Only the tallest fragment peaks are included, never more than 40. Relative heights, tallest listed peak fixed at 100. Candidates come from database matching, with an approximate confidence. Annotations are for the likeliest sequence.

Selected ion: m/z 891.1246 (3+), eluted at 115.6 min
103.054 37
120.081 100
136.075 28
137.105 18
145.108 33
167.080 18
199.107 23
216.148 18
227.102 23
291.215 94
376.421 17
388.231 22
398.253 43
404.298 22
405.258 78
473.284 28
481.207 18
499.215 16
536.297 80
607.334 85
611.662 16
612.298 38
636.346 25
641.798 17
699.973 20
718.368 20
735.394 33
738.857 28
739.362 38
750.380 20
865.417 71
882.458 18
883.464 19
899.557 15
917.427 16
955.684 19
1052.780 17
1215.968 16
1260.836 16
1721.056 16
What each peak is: 291.22 y1 +K[+144.1021] | 405.26 y2 +N | 536.30 y3 +M | 607.33 y4 +A | 735.39 y5 +Q | 882.46 y6 +F | 216.15 b1 +[+144.1021]-A | 473.28 b4 +VTG | 636.35 b5 +Y | 865.42 b7 +ND | 388.23 y2-NH3 | 718.37 y5-NH3 | 398.25 b3-H2O | 199.11 int. PE-CO | 227.10 int. PE | 499.22 int. PETGN | 612.30 int. PETGNI | 120.08 imm F | 136.08 imm Y | 145.11 intact tag | 883.46 y6 M+1
Suggested sequence: [+144.1021]-AVTGYNDPETGNIISLFQAMNK[+144.1021] (prob. 99%)
Chemical formula: C112[13C]6H187N29[15N]2O37S | Theoretical neutral mass: 2670.3567 Da | Matched intensity: 70% | Cleavages seen: 10 of 21 | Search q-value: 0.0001 | Taxon: Homo sapiens

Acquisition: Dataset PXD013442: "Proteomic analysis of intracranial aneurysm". The sample originates from Homo sapiens. Digestion was done with trypsin. Note that the data were acquired on LTQ Orbitrap with HCD fragmentation.